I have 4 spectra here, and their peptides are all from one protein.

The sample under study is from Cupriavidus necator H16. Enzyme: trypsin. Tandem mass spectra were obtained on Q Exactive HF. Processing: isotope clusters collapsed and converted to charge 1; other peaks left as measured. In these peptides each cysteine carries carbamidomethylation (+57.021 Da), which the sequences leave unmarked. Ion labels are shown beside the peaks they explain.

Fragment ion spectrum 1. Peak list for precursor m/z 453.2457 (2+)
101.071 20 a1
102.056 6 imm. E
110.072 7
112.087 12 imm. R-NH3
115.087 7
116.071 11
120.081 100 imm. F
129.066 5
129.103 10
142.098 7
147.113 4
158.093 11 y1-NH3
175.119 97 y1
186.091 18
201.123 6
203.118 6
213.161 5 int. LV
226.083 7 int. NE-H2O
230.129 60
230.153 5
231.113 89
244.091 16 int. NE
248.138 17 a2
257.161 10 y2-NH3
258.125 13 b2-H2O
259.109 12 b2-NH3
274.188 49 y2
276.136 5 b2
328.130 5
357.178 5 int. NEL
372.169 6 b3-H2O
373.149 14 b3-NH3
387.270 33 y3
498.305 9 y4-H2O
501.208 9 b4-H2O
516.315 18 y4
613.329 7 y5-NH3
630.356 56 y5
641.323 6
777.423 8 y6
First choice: QFNELVR
Confidence in the match: 99%
Competing matches: none

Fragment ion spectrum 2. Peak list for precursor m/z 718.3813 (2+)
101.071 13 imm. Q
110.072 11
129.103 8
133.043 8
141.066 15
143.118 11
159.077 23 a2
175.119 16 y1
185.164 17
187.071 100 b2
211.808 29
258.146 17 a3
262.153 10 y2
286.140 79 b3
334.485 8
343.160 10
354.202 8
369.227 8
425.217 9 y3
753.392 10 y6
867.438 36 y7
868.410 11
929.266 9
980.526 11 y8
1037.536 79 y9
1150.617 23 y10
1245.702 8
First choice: GEVIGINSQIYSR
Confidence in the match: 99%
Competing matches: none

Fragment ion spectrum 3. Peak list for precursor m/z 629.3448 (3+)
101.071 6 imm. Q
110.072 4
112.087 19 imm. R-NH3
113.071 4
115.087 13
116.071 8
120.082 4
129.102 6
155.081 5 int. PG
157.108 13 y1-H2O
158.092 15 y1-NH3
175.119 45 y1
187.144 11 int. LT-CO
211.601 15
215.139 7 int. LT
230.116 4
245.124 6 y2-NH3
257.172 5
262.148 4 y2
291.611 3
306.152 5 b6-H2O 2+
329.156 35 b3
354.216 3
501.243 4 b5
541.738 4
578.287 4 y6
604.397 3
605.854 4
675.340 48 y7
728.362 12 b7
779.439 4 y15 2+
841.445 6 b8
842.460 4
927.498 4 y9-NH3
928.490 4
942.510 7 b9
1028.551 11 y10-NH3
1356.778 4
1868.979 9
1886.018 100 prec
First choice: RGDATQVLTLRPGATSSR
Confidence in the match: 99%
Competing matches: none

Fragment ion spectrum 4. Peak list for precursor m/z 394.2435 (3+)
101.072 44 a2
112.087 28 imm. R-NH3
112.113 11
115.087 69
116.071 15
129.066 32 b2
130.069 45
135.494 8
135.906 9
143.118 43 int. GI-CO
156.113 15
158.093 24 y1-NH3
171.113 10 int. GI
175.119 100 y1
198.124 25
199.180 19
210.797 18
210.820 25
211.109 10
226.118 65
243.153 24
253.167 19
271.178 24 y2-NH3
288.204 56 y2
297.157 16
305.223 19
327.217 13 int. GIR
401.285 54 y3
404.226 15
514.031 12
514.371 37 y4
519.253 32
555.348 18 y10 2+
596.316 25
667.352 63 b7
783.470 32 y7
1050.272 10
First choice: AGIRPGDIILR
Confidence in the match: 99%
Competing matches: none

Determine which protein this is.
Probable periplasmic serine endoprotease DegP-like (H16_A2560, Q0K8M8).

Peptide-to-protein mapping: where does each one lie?
GEVIGINSQIYSR (237-249), AGIRPGDIILR (436-446), QFNELVR (457-463), RGDATQVLTLRPGATSSR (477-494).

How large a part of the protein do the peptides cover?
That is 49 of 494 residues, so 10%.